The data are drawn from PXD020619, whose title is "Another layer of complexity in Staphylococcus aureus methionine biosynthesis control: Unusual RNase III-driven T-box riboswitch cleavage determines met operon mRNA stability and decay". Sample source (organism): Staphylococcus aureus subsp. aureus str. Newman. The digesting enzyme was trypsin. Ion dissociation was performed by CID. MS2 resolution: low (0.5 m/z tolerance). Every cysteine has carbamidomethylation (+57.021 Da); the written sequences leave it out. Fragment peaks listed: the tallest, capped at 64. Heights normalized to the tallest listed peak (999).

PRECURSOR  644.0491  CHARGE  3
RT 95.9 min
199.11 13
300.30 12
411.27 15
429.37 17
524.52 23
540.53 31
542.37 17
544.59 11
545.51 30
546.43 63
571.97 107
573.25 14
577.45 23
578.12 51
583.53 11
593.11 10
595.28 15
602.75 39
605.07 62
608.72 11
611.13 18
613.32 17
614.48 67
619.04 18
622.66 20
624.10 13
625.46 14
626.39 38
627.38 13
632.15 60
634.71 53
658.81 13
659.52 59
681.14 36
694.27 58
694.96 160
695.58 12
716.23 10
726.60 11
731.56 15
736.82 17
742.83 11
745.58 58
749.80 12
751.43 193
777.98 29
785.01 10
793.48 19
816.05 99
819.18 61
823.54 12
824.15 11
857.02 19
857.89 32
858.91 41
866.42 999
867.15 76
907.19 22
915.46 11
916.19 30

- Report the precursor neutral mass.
  1929.125 Da, i.e. (m/z − 1.00728) × 3.

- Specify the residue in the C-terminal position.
  R = arginine.

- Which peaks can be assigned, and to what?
  545.51 -> y10^2 | 571.97 -> y16-H2O^3 | 626.39 -> y5-H2O | 627.38 -> y5-H2O+i | 659.52 -> y12^2 | 694.96 -> y13^2 | 751.43 -> y14^2 | 816.05 -> y15^2 | 866.42 -> y16^2 | 916.19 -> y17^2

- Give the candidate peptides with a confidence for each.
  1. VVTELALDTGTVSPLLK(+8.01)R(+10.01) | confident